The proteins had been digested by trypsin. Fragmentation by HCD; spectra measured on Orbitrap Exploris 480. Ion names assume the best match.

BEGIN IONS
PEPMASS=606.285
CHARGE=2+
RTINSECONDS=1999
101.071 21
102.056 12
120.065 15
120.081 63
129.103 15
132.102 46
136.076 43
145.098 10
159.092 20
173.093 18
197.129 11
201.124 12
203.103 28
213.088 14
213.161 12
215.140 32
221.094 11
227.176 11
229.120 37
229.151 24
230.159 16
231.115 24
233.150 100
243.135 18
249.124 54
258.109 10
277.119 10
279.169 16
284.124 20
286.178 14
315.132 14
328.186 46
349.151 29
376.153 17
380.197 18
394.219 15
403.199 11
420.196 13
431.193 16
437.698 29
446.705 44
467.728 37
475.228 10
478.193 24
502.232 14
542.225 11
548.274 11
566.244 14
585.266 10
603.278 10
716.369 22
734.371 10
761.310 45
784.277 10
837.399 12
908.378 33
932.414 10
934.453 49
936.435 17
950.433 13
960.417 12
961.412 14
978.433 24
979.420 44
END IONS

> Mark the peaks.
- 233.150: y2
- 120.081: Imm-F
- 132.102: y1
- 761.310: b7
- 979.420: b9
- 136.076: Imm-Y
- 908.378: b8
- 215.140: y2-H2O
- 349.151: b3
- 478.193: b4
- 101.071: Imm-Q
- 284.124: int(PDA)
- 431.193: int(PDAF)
- 502.232: int(PDAFA)
- 315.132: int(GQE)
- 961.412: b9-H2O
- 286.178: y3-H2O
- 102.056: Imm-E
- 221.094: b2
- 603.278: int(PDAFAT)
- 734.371: y7

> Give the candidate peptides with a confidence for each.
  YGQEPDAFATL 0.99

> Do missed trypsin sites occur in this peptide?
Missed cleavages: none.

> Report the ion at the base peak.
At m/z 233.150: y2, corresponding to the last 2 residues (TL), charge 1+.